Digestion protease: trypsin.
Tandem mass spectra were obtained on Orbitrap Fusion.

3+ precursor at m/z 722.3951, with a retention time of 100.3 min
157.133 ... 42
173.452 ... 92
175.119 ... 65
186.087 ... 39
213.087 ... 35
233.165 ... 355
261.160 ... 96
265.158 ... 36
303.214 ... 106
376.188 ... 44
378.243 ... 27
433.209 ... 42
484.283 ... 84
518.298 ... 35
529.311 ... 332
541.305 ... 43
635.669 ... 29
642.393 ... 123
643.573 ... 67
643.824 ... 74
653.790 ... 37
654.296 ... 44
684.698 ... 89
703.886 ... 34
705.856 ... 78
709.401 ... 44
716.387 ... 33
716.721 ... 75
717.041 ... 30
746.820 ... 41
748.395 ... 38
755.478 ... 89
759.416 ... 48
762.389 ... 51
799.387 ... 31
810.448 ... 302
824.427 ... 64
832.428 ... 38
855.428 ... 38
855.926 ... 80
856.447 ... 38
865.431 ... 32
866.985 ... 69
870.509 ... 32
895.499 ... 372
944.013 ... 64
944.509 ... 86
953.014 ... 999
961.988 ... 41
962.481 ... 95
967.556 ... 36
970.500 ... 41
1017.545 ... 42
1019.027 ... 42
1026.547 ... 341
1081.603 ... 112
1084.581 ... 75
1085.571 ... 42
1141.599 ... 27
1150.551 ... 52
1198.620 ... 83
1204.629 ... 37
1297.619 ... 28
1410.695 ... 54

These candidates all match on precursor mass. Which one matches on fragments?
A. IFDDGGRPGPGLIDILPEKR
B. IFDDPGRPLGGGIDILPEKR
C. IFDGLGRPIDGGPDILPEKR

C
How many b and y ions match? 16 for A, 16 for B and 28 for C.

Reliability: 99%
Assignments:
175.119	y1 +R
303.214	y2 +K
529.311	y4 +PE
265.158	y4++
642.393	y5 +L
755.478	y6 +I
378.243	y6++
870.509	y7 +D
967.556	y8 +P
484.283	y8++
1081.603	y10 +GG
541.305	y10++
703.886	y13++ +PID
810.448	y15++ +GR
866.985	y16++ +L
895.499	y17++ +G
953.014	y18++ +D
1026.547	y19++ +F
684.698	y19+++
261.160	b2 +IF
376.188	b3 +D
433.209	b4 +G
759.416	b7 +LGR
1084.581	b10 +PID
1141.599	b11 +G
1198.620	b12 +G
1410.695	b14 +PD
705.856	b14++
762.389	b15++ +I
944.013	y18-H2O++
944.509	y18-NH3++
1017.545	y19-H2O++
233.165	a2
716.387	p-H2O+++
716.721	p-NH3+++
213.087	int(PD)